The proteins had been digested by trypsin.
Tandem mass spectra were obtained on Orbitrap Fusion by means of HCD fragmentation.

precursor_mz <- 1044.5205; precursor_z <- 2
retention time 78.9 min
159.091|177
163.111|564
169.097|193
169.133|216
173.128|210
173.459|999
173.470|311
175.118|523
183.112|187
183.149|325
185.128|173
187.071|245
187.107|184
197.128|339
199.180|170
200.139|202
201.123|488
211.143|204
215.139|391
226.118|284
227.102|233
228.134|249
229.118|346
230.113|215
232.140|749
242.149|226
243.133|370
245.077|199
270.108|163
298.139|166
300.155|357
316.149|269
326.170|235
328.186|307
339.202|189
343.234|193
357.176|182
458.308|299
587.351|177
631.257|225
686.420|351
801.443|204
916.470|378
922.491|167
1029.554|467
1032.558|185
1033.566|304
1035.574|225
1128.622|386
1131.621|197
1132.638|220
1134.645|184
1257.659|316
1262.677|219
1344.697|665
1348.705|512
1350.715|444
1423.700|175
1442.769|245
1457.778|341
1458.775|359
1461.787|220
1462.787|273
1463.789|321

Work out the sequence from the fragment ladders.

Charge 2+ and m/z 1044.5205 put the neutral mass of the precursor at 2087.026 Da.

The y series is read from the C-terminus and starts from water plus a proton (19.018):
y1 175.118: +156.100 = R
y2 232.140: +57.022 = G
y4 458.308: +226.168 = maybe L/I + L/I
y5 587.351: +129.043 = E
y6 686.420: +99.069 = V
y7 801.443: +115.023 = D
y8 916.470: +115.027 = D
y9 1029.554: +113.084 = L/I
y10 1128.622: +99.068 = V
y11 1257.659: +129.037 = E
y12 1344.697: +87.038 = S
y13 1457.778: +113.081 = L/I
From the final y ion to the whole peptide (MH+): 630.26 = unidentified residues

Series: b; read from: N-terminus; start: a proton (1.007):
b2 201.123: +200.116 = a gap (could be L/I + S, or T + V, in either order)
b3 316.149: +115.026 = D
b? 631.257: +315.108 = a gap (could be E + W, in either order)

These singly charged ions give only part of the sequence: {200.116}D{315.108}LSEVLDDVE{226.168}GR. L = Leu or Ile.

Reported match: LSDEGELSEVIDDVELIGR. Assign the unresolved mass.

LS weighs 200.116, for the gap of 200.116.
EGE weighs 315.107, for the gap of 315.108.
LI weighs 226.168, for the gap of 226.168.
Whole peptide: calculated 2087.027 Da, measured 2087.026.

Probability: 99%
Peaks accounted for: {"y2": 232.140, "y12": 1344.697, "y1": 175.118, "b2": 201.123, "y9": 1029.554, "y10": 1128.622, "y8": 916.470, "y13 M+1": 1458.775, "GEL internal": 300.155, "y6": 686.420, "y13": 1457.778, "y11": 1257.659, "VID internal": 328.186, "y4": 458.308, "b3": 316.149, "b6": 631.257, "a2": 173.128, "y7": 801.443, "b2-H2O": 183.112, "y5": 587.351, "b3-H2O": 298.139}